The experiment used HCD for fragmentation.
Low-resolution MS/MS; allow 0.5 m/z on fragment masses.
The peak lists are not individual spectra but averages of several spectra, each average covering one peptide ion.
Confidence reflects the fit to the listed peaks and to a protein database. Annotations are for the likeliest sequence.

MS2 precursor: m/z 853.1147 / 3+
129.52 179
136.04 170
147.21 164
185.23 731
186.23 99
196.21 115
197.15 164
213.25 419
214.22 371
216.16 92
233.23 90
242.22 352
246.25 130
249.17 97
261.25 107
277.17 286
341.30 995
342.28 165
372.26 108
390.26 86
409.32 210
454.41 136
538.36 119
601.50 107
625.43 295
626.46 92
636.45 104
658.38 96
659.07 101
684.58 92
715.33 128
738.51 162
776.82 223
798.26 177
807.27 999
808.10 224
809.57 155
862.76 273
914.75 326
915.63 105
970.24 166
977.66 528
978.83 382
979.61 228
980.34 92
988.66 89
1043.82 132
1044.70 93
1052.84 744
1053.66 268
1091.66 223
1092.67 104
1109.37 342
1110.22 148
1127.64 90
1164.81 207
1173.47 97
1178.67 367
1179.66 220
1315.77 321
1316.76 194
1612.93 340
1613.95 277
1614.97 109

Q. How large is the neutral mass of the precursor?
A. The value is 2556.322 Da, the product of (m/z − 1.00728) and 3.

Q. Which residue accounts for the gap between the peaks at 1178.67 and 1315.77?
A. A residue mass of 137.06, that of histidine (H), matches the observed gap of 137.10.

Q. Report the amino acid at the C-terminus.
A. It is lysine (K).

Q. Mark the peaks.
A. 147.21 y(1), 246.25 y(2), 409.32 y(3), 538.36 y(4), 625.43 y(5), 738.51 y(6), 809.57 y(7), 977.66 y(9), 1091.66 y(10), 1178.67 y(11), 1315.77 y(12), 658.38 y(12)^2, 715.33 y(13)^2, 1612.93 y(15), 807.27 y(15)^2, 914.75 y(17)^2, 1052.84 y(19)^2, 1109.37 y(20)^2, 1173.47 y(21)^2, 213.25 b(2), 341.30 b(3), 454.41 b(4), 601.50 b(5), 970.24 y(18)-H2O^2, 1043.82 y(19)-H2O^2, 185.23 a(2), 136.04 Imm-Y, 626.46 y(5) iso1, 978.83 y(9) iso1, 1092.67 y(10) iso1, 1179.66 y(11) iso1, 1316.76 y(12) iso1, 1613.95 y(15) iso1

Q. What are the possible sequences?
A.
- VIQIFESQPSLHSNPAALSEYVK - high, 99%

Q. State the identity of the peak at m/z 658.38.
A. m/z 658.38 is labelled y(12)^2, which refers to the last 12 residues (HSNPAALSEYVK), charge 2+.

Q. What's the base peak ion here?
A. m/z: 807.27 | Ion: y(15)^2 | Description: the last 15 residues (PSLHSNPAALSEYVK), charge 2+